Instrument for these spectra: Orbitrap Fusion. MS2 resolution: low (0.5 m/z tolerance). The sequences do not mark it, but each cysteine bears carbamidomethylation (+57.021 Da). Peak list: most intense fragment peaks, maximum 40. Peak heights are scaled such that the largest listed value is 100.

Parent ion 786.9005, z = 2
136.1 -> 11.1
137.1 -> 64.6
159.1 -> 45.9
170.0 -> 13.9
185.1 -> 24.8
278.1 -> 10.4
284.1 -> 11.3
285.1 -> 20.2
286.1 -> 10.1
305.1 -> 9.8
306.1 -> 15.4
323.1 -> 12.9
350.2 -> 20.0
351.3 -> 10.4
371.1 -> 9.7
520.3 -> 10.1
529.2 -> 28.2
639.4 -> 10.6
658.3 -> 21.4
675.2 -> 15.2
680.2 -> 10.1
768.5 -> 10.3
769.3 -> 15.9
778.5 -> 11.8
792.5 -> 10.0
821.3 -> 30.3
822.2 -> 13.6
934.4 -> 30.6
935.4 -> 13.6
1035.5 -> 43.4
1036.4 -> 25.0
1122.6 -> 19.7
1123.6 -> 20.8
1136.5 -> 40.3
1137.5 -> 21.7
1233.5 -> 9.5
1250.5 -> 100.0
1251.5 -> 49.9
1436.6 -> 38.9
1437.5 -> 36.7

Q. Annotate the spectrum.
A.
  185.1 y1
  371.1 y2
  529.2 y4
  658.3 y5
  821.3 y6
  934.4 y7
  1035.5 y8
  1136.5 y9
  1250.5 y10
  1436.6 y11
  323.1 b2
  639.4 b5
  1233.5 y10-NH3
  305.1 b2-H2O
  306.1 b2-NH3
  520.3 b4-H2O
  136.1 Y immonium
  159.1 W immonium
  822.2 y6 isotope
  935.4 y7 isotope
  1036.4 y8 isotope
  1137.5 y9 isotope
  1251.5 y10 isotope
  1437.5 y11 isotope

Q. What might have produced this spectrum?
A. K(+8)WNTTLYEGTWR(+10) (prob. 99%)

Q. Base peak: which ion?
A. The ion at m/z 1250.5 is y10, corresponding to the last 10 residues (NTTLYEGTWR), charge 1+.